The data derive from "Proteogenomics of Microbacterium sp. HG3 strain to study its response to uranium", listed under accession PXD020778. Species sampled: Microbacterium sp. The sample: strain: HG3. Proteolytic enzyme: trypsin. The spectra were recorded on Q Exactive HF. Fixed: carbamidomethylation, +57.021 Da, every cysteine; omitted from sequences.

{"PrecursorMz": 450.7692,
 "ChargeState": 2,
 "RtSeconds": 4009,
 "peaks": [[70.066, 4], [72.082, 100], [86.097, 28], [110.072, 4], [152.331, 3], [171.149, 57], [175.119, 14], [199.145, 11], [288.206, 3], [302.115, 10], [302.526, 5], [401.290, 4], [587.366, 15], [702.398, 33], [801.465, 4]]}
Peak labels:
y1 +R 175.119
y2 +I 288.206
y3 +I 401.290
y4 +W 587.366
y5 +D 702.398
y6 +V 801.465
b2 +VV 199.145
a2 171.149
DW internal 302.115
V immonium 72.082
L/I immonium 86.097
Candidate: VVDWIIR (prob. 99%)
Chemical formula: C43H69N11O10; Theoretical neutral mass: 899.5229 Da; Precursor mass error: +1.1 ppm; Intensity explained: 94%; Order taken from the database: none